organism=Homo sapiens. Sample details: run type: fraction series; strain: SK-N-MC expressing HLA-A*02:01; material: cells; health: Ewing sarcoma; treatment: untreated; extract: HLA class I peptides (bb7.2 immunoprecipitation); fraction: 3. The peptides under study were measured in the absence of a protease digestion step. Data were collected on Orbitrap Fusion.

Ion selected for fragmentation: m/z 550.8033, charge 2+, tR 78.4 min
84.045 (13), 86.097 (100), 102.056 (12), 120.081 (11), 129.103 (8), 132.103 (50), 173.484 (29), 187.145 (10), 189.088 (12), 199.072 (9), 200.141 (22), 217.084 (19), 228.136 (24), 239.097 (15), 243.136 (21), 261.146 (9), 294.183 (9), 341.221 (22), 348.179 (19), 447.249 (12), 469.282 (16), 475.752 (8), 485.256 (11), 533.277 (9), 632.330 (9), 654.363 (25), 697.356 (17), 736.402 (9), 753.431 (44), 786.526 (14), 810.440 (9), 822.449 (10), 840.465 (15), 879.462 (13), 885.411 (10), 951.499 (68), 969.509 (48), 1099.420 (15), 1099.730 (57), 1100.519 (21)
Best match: NLLQGQVSEL (prob. 99%)
Modified residues: none
Monoisotopic mass: 1099.5873 Da
Explained intensity: 69%
Bond coverage: 7 of 9
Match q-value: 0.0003
Taxon: Homo sapiens
Precursor neutral mass: 1099.592 Da
Fragment assignments:
* 132.103 = y1
* 261.146 = y2
* 348.179 = y3
* 447.249 = y4
* 632.330 = y6
* 228.136 = b2
* 341.221 = b3
* 469.282 = b4
* 654.363 = b6
* 753.431 = b7
* 840.465 = b8
* 969.509 = b9
* 243.136 = y2-H2O
* 736.402 = b7-NH3
* 822.449 = b8-H2O
* 951.499 = b9-H2O
* 200.141 = a2
* 189.088 = internal-SE-CO
* 199.072 = internal-SE-H2O
* 217.084 = internal-SE
* 84.045 = Imm-E-H2O
* 86.097 = Imm-L/I
* 102.056 = Imm-E